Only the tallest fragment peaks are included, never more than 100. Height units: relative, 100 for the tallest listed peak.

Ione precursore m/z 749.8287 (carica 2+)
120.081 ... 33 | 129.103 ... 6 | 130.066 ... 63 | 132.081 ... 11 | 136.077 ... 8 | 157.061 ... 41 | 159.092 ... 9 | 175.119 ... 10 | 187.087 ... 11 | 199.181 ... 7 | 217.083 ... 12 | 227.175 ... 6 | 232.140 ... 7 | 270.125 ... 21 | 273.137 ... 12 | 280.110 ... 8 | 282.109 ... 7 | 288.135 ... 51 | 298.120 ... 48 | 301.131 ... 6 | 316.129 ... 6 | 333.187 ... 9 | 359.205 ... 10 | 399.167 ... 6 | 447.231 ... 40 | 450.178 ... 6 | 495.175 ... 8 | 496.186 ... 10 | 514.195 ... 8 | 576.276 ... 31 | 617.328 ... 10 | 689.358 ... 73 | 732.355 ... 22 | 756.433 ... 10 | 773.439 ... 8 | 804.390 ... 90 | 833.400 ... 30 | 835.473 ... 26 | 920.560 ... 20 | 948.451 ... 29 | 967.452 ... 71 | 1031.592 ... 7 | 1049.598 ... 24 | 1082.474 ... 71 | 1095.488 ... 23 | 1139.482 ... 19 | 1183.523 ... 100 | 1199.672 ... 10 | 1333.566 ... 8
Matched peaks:
  136.077 immonium Y
  159.092 immonium W
  175.119 y1
  217.083 int(TD)
  232.140 y2
  288.135 a2
  298.120 b2-H2O
  316.129 b2
  333.187 y3
  399.167 b3-H2O
  447.231 y4
  495.175 int(TDYD)
  514.195 b4-H2O
  576.276 y5
  689.358 y6
  804.390 y7
  967.452 y8
  1082.474 y9
  1183.523 y10
Sequence: EWTDYDLENTGR
Probability correct: 0.99
Modifications: none; Elemental formula: C64H91N17O25; Intensity explained: 57%; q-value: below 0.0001; From protein: Oxidoreductase, molybdopterin-binding, hypothetical (BruAb2_0314, Q579D7); Residues: 102-113; Observed mass: 1497.643 Da

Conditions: Taxonomy: Brucella abortus. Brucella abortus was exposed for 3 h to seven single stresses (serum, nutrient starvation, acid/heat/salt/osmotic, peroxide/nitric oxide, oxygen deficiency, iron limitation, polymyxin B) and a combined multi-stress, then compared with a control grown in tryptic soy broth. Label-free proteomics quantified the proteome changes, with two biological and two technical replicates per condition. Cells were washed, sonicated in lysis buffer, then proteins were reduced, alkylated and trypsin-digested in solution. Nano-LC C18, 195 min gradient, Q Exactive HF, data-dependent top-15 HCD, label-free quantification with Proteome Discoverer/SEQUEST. Sample details: strain: 104-M; material: cells. Protein digestion was performed with trypsin.